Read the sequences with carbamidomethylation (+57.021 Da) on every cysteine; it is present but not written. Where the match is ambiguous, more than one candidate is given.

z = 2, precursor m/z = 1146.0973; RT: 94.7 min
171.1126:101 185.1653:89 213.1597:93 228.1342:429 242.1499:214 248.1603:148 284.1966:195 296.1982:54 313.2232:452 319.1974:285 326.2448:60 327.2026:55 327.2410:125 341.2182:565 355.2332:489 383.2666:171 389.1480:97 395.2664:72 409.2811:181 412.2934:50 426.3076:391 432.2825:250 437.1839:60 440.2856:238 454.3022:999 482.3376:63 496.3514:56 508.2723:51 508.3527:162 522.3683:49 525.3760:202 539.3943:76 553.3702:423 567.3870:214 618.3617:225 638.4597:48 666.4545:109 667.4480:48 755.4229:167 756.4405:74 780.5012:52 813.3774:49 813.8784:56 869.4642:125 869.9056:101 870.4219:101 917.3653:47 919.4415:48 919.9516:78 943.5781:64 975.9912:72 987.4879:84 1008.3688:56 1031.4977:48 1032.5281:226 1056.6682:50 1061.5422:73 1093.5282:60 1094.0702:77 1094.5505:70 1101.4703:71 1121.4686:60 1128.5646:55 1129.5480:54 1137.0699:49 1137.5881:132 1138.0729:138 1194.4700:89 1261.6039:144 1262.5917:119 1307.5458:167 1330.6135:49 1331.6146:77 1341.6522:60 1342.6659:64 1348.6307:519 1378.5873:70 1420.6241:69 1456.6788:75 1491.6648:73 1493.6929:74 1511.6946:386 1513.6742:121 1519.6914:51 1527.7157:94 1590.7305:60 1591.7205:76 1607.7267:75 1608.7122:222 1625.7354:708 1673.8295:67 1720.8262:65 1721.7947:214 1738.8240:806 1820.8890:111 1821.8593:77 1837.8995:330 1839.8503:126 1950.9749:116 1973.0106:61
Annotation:
* 248.16 = y2 +TK
* 319.20 = y3 +A
* 432.28 = y4 +L
* 618.36 = y5 +W
* 755.42 = y6 +H
* 869.46 = y7 +N
* 1032.53 = y8 +Y
* 1261.60 = y10 +ND
* 1348.63 = y11 +S
* 1511.69 = y12 +Y
* 1625.74 = y13 +N
* 813.38 = y13 2+
* 1738.82 = y14 +L
* 869.91 = y14 2+
* 1837.90 = y15 +V
* 919.44 = y15 2+
* 1950.97 = y16 +L
* 975.99 = y16 2+
* 171.11 = b2 +VA
* 228.13 = b3 +G
* 341.22 = b4 +L
* 454.30 = b5 +L
* 553.37 = b6 +V
* 666.45 = b7 +L
* 780.50 = b8 +N
* 1673.83 = b15
* 1973.01 = b17 +WL
* 1129.55 = y9-H2O
* 1330.61 = y11-H2O
* 1331.61 = y11-NH3
* 1493.69 = y12-H2O
* 1607.73 = y13-H2O
* 1608.71 = y13-NH3
* 1720.83 = y14-H2O
* 1721.79 = y14-NH3
* 1820.89 = y15-NH3
* 313.22 = a4
* 426.31 = a5
* 525.38 = a6
* 638.46 = a7
* 1137.59 = p-NH3 2+
* 185.17 = internal LV-CO
* 213.16 = internal LV
* 242.15 = internal AGL
* 284.20 = internal GLL
* 326.24 = internal LLV
* 327.20 = internal VLN
* 355.23 = internal AGLL
* 383.27 = internal GLLV
* 440.29 = internal LVLN
* 813.88 = y13 2+ 13C
Likeliest peptide: VAGLLVLNYSNDYNHWLATK - confident, 99%
PTMs: none | Elemental formula: C106H159N27O30 | Theoretical neutral mass: 2290.1746 Da | Precursor error: +2.4 ppm | Source protein: Carbamoyl-phosphate synthase [ammonia], mitochondrial (Cps1, Q8C196) | Residues: 128-147 | Organism: Mus musculus | Residues the ladder does not order: V1-A2, N11-D12, T19-K20

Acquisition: The sample comes from Mus musculus. The sample: strain: C57BL/6; material: jejunum enterocytes. The sample was digested using trypsin. Peptides were fragmented with HCD.